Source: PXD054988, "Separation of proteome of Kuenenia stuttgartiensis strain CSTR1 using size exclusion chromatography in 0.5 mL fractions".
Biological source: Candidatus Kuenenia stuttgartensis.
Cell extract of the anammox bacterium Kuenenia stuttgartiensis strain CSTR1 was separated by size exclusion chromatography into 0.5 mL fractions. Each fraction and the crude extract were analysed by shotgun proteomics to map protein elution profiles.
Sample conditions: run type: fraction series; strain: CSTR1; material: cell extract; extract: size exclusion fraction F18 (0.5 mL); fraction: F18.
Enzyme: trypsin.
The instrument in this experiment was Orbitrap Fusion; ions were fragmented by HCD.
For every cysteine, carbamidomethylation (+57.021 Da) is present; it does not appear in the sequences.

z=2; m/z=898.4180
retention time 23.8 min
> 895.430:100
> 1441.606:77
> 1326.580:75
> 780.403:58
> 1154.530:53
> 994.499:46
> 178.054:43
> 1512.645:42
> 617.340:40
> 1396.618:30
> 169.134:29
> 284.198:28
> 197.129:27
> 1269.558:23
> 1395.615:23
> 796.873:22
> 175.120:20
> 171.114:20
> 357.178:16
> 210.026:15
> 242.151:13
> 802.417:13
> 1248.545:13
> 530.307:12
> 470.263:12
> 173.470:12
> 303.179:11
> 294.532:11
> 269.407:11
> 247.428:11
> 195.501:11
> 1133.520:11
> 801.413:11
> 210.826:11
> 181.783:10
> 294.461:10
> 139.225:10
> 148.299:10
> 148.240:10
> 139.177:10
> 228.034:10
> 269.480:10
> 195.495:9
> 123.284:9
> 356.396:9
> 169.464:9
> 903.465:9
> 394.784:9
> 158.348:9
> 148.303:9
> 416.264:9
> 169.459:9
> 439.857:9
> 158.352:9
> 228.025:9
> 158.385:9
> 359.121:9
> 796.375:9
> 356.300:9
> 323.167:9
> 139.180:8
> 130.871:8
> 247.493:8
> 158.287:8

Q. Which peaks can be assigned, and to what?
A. 175.120: y1 | 303.179: y2 | 416.264: y3 | 530.307: y4 | 617.340: y5 | 780.403: y6 | 895.430: y7 | 994.499: y8 | 1154.530: y9 | 1269.558: y10 | 1326.580: y11 | 1441.606: y12 | 1512.645: y13 | 171.114: b2 | 284.198: b3 | 470.263: b5 | 242.151: int. LQ | 357.178: int. GIAD | 359.121: int. ADGD

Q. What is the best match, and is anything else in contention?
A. IGIADGDCVDYSNLQR
Probability: 0.99
Other contenders: nothing close

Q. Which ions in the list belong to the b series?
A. b2, b3 and b5.

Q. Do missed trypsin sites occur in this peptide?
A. None present.

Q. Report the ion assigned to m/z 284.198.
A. The ion b3 accounts for m/z 284.198: the first 3 residues (IGI), charge 1+.